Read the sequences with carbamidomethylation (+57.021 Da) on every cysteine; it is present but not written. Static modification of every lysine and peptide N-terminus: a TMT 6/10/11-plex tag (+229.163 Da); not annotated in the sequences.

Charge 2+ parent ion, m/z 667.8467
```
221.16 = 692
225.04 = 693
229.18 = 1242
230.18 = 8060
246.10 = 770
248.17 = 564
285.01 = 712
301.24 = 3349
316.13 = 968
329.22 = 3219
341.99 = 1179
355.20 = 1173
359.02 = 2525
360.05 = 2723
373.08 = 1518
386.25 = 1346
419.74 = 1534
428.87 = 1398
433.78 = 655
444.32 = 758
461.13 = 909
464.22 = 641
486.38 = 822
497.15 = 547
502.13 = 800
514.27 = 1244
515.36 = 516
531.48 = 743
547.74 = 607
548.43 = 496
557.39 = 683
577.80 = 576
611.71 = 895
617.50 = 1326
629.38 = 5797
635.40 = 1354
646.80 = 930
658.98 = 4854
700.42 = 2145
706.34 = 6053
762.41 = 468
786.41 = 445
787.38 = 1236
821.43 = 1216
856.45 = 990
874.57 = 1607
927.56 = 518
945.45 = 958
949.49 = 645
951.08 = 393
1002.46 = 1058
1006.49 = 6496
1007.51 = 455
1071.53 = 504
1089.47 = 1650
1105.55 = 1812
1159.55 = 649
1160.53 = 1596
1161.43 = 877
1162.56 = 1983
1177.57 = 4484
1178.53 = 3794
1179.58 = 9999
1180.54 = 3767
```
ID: VGQDASSAGSAR (high, 99%)
Monoisotopic mass: 1333.6789 Da | Error: -0.0 ppm | Intensity explained: 49% | Cleavages seen: 11 of 11 | Protein: Ephrin-B2 (Efnb2, P52800) | Protein positions: 167-178 | Organism: Mus musculus | Residues whose order the peaks leave open: none
Fragment assignments:
229.18 y2-NH3
246.10 y2
301.24 a1
316.13 y3-NH3
329.22 b1
386.25 b2
444.32 y5-NH3
461.13 y5
486.38 a3
514.27 b3
515.36 b3 iso1
548.43 y6
629.38 b4
635.40 y7
658.98 precursor-H2O^2+
700.42 b5
706.34 y8
787.38 b6
821.43 y9
856.45 b7-H2O
874.57 b7
927.56 b8-H2O
945.45 b8
949.49 y10
1002.46 b9
1006.49 y11
1007.51 y11 iso1
1071.53 b10-H2O
1089.47 b10
1160.53 b11
1161.43 b11 iso1

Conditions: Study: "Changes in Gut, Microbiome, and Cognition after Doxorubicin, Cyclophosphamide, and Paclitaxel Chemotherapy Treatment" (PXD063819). Sample organism: Mus musculus. Mice were treated with chemotherapy (doxorubicin, cyclophosphamide and paclitaxel) to relate intestinal inflammation, gut microbiome changes and cognitive changes. Proteins were quantified in one TMT multiplex combining treated and control samples, split into basic-pH super-fractions. Proteins were subjected to digestion with trypsin. Acquisition was done on Orbitrap Eclipse. MS2 resolution: low (0.5 m/z tolerance).